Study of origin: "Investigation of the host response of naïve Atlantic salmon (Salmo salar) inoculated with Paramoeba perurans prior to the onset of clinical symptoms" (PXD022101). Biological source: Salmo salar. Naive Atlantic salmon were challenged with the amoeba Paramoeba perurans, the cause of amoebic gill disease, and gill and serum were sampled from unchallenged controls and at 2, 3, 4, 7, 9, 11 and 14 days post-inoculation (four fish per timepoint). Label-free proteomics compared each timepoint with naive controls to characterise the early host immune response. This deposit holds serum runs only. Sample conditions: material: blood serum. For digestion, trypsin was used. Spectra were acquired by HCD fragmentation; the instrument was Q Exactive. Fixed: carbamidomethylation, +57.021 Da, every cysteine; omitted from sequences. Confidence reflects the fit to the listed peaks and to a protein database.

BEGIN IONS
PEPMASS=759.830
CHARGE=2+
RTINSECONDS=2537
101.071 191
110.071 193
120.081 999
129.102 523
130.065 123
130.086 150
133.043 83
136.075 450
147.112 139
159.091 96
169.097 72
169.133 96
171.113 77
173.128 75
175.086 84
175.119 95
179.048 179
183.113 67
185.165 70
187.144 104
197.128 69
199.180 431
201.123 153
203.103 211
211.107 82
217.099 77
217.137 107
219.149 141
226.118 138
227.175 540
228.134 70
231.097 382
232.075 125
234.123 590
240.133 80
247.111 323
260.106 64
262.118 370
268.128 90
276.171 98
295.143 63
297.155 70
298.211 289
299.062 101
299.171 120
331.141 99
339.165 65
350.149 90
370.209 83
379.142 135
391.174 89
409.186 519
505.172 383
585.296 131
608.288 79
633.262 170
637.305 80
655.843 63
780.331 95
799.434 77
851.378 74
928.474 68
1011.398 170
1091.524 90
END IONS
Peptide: NFFVCAFKPDGGC
Confidence in the match: 99%
Intensity explained: 35%; From protein: Lectin (LOC106597314, A0A1S3QVR5); Location: 167-179; Residues whose order the peaks leave open: N1-F2, P9-G12
Peak annotations: immonium F at 120.08, immonium C(cam) at 133.04, y1 at 179.05, a2 at 234.12, b2 at 262.12, VCA internal at 331.14, CAF internal at 379.14, b3-18 at 391.17, b3 at 409.19, y5 at 505.17, y6 at 633.26, y7 at 780.33, y8 at 851.38, y9 at 1011.40